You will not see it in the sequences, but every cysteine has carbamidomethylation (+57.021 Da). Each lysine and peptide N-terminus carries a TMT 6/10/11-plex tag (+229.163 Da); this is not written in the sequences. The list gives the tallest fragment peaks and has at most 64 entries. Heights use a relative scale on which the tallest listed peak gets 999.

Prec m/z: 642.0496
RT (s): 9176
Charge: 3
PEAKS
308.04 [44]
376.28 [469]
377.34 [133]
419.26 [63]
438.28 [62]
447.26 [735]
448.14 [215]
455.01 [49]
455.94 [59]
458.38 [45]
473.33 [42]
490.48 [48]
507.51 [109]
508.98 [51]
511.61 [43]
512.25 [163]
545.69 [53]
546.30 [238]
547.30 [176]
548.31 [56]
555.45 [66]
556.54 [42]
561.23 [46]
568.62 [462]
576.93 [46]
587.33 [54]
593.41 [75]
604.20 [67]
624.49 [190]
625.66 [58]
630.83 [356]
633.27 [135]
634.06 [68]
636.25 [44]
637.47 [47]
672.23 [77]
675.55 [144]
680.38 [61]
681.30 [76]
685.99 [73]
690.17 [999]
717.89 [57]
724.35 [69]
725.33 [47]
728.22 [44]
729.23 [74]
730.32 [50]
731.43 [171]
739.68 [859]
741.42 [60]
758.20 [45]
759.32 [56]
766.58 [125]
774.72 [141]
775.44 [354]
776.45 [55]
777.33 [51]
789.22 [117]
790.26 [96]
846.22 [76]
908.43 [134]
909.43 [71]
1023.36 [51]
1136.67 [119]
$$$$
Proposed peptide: FLAYLANLNEVAK
Match confidence: 99%
Mods: only the fixed ones
Elemental formula: C85[13C]8H148N18[15N]2O23
Monoisotopic mass: 1923.1235 Da
Precursor mass error: +1.8 ppm
Bonds covered: 10 of 12
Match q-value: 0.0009
Protein: Serine hydroxymethyltransferase (PAPYR_5925, A0ABQ8UKY6)
Location: 32-44
Organism: Paratrimastix pyriformis
Annotation: y1 = 376.28; y2 = 447.26; y3 = 546.30; y4 = 675.55; y5 = 789.22; y7++ = 508.98; y11++ = 717.89; b3 = 561.23; b4 = 724.35; b6 = 908.43; b7++ = 512.25; b8++ = 568.62; b10++ = 690.17; b11++ = 739.68; y12++ or b12++ = 774.72; y2 M+1 = 448.14; b6 M+1 = 909.43

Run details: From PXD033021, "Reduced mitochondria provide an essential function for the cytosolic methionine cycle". The sample analysed here came from Paratrimastix pyriformis. Sample details: material: cells; tmt channels: differential centrifugation subcellular fractions (LOPIT). The digesting enzyme was trypsin. These are CID spectra acquired on Orbitrap Fusion. Expect fragment mass errors of up to 0.5 m/z.